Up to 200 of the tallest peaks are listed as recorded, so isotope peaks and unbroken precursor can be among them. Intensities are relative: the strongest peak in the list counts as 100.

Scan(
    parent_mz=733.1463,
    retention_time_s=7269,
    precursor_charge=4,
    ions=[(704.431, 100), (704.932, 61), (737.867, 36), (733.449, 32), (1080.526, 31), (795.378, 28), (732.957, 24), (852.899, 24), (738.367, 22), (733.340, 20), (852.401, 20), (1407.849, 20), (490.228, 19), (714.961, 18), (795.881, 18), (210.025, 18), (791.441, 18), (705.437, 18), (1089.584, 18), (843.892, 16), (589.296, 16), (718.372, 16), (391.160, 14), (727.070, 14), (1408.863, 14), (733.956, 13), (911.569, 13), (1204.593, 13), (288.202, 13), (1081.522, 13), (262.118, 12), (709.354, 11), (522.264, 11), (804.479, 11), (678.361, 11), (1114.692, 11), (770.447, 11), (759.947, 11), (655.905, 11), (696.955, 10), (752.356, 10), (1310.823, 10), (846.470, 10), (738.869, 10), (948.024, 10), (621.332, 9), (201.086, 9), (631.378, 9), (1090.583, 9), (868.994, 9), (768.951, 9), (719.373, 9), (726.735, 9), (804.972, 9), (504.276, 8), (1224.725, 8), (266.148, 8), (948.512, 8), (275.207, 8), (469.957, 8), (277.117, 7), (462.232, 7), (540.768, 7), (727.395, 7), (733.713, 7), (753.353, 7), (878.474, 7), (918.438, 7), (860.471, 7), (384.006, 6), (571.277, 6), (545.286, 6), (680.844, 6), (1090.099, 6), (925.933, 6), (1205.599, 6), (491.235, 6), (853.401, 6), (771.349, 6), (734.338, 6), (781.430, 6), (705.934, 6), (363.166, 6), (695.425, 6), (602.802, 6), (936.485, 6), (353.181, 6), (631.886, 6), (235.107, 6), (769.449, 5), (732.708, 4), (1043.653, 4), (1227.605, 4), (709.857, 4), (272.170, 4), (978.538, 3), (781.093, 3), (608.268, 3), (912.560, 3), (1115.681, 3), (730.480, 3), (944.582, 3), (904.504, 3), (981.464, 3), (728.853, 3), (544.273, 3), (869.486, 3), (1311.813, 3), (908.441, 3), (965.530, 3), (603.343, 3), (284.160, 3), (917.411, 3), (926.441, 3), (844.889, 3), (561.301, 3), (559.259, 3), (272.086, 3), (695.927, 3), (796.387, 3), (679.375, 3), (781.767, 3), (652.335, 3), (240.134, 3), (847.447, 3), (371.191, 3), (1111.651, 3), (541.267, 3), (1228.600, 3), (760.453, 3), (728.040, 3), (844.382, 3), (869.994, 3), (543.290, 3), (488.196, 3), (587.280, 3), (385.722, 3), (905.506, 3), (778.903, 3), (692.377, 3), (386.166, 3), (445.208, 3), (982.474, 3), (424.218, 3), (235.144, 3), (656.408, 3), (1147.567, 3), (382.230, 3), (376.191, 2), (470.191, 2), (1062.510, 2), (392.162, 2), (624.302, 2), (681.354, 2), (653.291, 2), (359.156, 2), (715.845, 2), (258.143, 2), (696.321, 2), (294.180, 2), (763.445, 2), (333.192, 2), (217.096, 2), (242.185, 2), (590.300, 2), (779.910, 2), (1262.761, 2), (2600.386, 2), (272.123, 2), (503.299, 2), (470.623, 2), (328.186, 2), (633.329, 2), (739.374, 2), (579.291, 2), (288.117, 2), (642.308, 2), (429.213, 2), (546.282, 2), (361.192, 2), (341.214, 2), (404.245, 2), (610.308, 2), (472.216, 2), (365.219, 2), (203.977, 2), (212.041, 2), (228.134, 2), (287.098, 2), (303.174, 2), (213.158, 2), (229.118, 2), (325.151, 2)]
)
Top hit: GGFEVVYPSVSAEAEPPVAVVDKVVEKK
ID confidence: 99%
Modified residues: none
Formula: C134H213N31O42
Monoisotopic mass: 2928.5484 Da
Precursor error: +2.6 ppm
Bonds covered: 18 of 27
Protein: Thiosulfate-binding protein (cysP, Q9I3L9)
Position in protein: 227-254
Fragment assignments:
int(VSA-H2O): 240.134
int(VSA): 258.143
b3: 262.118
int(PSV-H2O): 266.148
int(AEA): 272.123
y2: 275.207
int(PSV): 284.160
int(SAE): 288.117
int(PPV): 294.180
int(EVV): 328.186
int(SAEA): 359.156
a4: 363.166
int(PPVA): 365.219
int(PSVS): 371.191
b4: 391.160
b4 13C: 392.162
y3: 404.245
a5: 462.232
y13^3+: 469.957
b5-H2O: 472.216
b5: 490.228
b5 13C: 491.235
a6: 561.301
b6-H2O: 571.277
b6: 589.296
b6 13C: 590.300
y17^3+: 603.343
y12^2+: 655.905
y12^2+ 13C: 656.408
y13-H2O^2+: 695.425
y13-H2O^2+ 13C: 695.927
y13^2+: 704.431
y13^2+ 13C: 704.932
y13^2+ 13C2: 705.437
y13^2+ 13C3: 705.934
y21^3+: 726.735
y21^3+ 13C: 727.070
y6: 730.480
b7: 752.356
b7 13C: 753.353
y14-H2O^2+: 759.947
y14-H2O^2+ 13C: 760.453
y14^2+: 768.951
y14^2+ 13C: 769.449
y22^3+: 781.093
y22^3+ 13C: 781.430
y22^3+ 13C2: 781.767
y15^2+: 804.479
y16-NH3^2+: 860.471
y16^2+: 868.994
y17^2+: 904.504
b9-H2O: 918.438
y8: 944.582
y18^2+: 948.024
y9: 1043.653
y10: 1114.692
y13: 1407.849
y13 13C: 1408.863
Likely also present: VGIDHVGISSDFNDGGGVDGWKDVSEIR, 4+, precursor 733.35. Ions: y2 288.202, y4 504.276, b5 522.264, b6 621.332, y6 718.372, b8 791.441, y7 846.470, b9 878.474, b11 1080.526, y10 1204.593

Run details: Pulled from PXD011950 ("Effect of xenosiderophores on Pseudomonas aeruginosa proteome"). The biological source of the sample is Pseudomonas aeruginosa PAO1. Protease: trypsin. Data were collected on Q Exactive.